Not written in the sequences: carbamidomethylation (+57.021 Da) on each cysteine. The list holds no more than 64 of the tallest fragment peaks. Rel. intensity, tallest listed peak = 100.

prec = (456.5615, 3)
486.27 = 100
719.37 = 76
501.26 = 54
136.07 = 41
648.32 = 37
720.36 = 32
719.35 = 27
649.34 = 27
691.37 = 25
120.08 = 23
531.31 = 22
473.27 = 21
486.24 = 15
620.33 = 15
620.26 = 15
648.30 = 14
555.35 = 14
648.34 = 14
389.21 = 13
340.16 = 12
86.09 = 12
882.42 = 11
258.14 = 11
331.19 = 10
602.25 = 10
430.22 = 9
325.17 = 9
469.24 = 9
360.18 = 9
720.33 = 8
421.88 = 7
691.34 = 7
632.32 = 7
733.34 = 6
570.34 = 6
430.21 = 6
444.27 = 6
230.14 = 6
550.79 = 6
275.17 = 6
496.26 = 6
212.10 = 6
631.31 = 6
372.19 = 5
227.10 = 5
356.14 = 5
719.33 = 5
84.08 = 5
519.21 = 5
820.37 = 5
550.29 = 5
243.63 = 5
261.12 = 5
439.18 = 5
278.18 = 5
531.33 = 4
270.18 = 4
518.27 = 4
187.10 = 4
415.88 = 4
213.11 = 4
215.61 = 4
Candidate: RLCAFAYPNQK (confidence 0.99)
Chemical formula: C61H94N18O16S | Calculated mass: 1366.6816 Da | Bonds covered: 7 of 10 | Precursor neutral mass: 1366.663 Da | Order not shown by the fragments: R1-C3, Q10-K11
Peak labels: immonium L/I (86.09), immonium F (120.08), int PN (212.10), y2-NH3 (258.14), y2 (275.17), y5++ (325.17), int PNQ (340.16), b6++ (360.18), y3-NH3 (372.19), y3 (389.21), b3 (430.22), y4-NH3 (469.24), a4 (473.27), y4 (486.27), b4 (501.26), a5 (620.33), b5-NH3 (631.31), b5 (648.32), y5 (649.34), a6 (691.37), b6 (719.37), y6 (720.36), b7 (882.42)

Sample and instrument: Sample: Homo sapiens. Conditions of this sample: strain: induced pluripotent stem cell line 606A1, passage 46; material: cell lysate. Digestion: trypsin. The data come from TripleTOF 5600.